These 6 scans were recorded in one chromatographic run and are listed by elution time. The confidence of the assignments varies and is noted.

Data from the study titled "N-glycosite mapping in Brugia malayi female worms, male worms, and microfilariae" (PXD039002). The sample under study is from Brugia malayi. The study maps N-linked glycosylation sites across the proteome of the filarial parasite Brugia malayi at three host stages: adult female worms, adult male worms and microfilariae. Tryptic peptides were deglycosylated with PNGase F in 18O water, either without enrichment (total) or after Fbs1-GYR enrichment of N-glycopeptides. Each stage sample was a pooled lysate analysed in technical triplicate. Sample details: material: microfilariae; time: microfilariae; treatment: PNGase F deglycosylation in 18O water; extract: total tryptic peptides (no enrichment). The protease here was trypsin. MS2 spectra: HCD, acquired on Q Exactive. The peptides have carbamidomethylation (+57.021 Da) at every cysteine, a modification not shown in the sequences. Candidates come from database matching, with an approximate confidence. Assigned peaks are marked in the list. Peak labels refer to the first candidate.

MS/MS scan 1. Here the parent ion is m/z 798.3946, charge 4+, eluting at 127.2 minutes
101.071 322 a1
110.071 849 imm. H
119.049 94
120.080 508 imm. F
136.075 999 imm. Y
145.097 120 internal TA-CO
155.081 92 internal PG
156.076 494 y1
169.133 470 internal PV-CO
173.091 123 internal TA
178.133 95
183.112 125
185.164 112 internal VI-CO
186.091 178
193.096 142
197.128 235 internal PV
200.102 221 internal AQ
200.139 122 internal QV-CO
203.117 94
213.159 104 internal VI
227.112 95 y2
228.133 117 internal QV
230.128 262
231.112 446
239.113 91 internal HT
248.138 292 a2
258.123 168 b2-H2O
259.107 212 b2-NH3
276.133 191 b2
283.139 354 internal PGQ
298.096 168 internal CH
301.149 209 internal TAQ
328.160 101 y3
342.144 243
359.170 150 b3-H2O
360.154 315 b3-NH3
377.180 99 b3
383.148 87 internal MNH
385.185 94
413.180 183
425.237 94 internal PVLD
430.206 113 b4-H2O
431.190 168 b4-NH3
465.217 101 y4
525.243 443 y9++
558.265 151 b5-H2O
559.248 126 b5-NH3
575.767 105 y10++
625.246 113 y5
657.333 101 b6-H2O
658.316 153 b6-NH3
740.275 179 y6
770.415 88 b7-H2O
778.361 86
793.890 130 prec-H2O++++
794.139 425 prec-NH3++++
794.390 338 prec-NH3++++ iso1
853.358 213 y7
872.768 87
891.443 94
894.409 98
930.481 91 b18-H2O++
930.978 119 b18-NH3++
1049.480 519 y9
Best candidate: QFTAQVIIMNHPGQIAAGYTPVLDCHTAH (prob. 90%)
Backbone bonds with an ion: 11 of 28
Species: Brugia malayi
Order taken from the database: Q1-F2, A4-Y19, P21-V22

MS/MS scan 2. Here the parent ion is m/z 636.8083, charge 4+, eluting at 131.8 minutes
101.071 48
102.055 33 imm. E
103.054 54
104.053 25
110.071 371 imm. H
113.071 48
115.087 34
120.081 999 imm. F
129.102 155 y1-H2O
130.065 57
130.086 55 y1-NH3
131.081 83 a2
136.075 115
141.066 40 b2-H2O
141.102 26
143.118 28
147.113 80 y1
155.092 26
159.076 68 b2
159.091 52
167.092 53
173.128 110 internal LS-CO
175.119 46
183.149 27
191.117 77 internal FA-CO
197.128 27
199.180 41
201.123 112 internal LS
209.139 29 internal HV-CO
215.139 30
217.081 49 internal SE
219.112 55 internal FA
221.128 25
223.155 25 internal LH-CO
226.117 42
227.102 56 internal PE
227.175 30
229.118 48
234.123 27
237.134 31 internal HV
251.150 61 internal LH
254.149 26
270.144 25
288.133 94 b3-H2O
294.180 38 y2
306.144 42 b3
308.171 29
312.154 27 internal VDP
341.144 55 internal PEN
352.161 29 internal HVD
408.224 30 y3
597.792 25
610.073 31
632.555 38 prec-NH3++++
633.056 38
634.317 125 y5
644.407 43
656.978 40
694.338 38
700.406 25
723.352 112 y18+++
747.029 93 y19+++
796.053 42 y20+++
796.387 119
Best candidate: GTFAALSELH[+15.9949]CDKLHVDPENFK (prob. 15%); GTFAALSELHCDKLH[+15.9949]VDPENFK (prob. 15%); anything else (prob. 70%)
The peaks do not settle the modification site.

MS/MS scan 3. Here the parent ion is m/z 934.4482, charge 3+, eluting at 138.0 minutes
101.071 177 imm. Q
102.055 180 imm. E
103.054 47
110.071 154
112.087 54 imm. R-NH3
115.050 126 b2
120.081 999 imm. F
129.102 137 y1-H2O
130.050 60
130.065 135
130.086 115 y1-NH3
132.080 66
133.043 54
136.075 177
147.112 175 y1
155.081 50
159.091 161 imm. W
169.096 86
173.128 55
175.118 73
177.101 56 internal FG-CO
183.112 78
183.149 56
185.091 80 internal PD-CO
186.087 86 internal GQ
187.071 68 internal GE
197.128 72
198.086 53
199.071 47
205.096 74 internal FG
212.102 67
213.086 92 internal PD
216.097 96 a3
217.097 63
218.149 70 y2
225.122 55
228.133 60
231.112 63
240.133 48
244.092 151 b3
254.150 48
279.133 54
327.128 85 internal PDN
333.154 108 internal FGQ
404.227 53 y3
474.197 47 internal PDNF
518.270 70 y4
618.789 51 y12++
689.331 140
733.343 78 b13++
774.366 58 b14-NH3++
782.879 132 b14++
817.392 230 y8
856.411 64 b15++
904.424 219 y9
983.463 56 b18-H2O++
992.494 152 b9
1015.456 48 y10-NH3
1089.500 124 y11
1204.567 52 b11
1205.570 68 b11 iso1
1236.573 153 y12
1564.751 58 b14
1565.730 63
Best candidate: GGEFGQLFRPDNFVFGQSGAGNNWAK selected as M+1 (prob. 99%)
Backbone bonds with an ion: 13 of 25
Order taken from the database: F4-R9, P10-D11, N12-F13, G16-Q17, G19-N22

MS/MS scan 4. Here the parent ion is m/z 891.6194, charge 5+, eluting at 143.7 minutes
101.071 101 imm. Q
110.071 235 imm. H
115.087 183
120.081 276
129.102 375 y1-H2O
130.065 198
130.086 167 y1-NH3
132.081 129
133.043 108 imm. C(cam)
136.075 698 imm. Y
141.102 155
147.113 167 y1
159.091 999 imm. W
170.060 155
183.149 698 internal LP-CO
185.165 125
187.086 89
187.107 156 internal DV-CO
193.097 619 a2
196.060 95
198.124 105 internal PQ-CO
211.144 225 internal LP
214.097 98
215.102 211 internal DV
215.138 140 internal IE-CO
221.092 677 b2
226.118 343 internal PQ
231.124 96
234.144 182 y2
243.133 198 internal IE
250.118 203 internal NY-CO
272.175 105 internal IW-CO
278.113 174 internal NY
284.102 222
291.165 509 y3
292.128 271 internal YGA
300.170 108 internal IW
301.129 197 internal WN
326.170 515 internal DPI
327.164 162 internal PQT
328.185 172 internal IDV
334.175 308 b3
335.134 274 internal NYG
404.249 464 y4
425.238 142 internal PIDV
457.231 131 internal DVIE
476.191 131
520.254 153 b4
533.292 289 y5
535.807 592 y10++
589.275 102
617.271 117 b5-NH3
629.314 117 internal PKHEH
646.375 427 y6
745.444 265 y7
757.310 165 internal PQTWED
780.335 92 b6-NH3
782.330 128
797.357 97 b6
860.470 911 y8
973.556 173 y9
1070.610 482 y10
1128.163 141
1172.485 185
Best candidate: GYIWNYGALPQTWEDPKHEHPATGACGDNDPIDVIEIGSK selected as M+3 (prob. 60%); GYIWNYGALPQTWEDPKHEHPATGACGDN[+0.9840]DPIDVIEIGSK selected as M+2 (prob. 20%); GYIWNYGALPQ[+0.9840]TWEDPKHEHPATGACGDNDPIDVIEIGSK selected as M+2 (prob. 5%)
The 1 Da shift has two readings: isotope or deamidation.
Species: Brugia malayi

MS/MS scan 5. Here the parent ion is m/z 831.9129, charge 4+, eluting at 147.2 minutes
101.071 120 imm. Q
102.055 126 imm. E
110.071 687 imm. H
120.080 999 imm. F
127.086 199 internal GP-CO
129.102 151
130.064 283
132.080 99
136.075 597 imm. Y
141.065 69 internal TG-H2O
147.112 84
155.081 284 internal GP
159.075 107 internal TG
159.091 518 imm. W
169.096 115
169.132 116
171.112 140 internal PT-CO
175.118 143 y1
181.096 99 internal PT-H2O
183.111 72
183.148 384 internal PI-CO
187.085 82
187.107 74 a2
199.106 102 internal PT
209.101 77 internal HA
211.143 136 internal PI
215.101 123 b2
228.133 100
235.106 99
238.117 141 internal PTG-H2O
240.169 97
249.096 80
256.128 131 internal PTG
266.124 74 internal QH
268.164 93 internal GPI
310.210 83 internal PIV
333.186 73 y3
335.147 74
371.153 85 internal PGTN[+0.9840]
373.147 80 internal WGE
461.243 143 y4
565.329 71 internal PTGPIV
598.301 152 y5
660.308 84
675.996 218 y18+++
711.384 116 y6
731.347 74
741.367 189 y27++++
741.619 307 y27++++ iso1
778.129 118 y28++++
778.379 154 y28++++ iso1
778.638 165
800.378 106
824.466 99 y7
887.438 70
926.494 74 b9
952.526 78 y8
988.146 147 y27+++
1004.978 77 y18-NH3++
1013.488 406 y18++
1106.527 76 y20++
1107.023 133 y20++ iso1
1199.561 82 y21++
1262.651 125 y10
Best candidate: VDFPTGPIVWGEPGTN[+0.9840]GQHAFYQLLHQGTR selected as M+1 (prob. 85%); VDFPTGPIVWGEPGTNGQ[+0.9840]HAFYQLLHQGTR selected as M+1 (prob. 5%)
Backbone bonds with an ion: 13 of 29
Species: Brugia malayi
Order taken from the database: V1-D2, P4-V9, G11-E12, P13-A20, F21-Y22, G28-T29

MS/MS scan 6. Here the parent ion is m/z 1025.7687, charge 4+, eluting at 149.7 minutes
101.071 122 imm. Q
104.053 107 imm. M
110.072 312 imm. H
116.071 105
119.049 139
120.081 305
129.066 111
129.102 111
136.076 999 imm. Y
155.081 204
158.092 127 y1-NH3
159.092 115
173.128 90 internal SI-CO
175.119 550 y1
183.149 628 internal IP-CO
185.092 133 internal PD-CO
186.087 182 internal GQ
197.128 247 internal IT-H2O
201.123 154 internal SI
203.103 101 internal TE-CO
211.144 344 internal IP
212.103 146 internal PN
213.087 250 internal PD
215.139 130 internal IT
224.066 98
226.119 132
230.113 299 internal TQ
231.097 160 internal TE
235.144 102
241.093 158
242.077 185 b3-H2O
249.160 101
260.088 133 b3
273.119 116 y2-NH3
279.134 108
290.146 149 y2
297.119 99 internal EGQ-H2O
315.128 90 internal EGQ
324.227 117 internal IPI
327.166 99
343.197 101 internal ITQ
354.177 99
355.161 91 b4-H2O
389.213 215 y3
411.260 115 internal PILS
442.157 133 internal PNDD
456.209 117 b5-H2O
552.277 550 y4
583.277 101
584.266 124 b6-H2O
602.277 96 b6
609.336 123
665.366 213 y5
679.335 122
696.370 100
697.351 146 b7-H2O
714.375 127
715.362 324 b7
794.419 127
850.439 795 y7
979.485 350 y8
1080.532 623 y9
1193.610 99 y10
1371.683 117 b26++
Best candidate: N[+0.9840]GSITQIPILSMPNDDITHPIPDLTGYITEGQIYVDR selected as M+2 (prob. 85%); anything else (prob. 15%)
Backbone bonds with an ion: 13 of 36
Species: Brugia malayi
Order taken from the database: N1-S3, I4-Q6, P8-G26, G31-Q32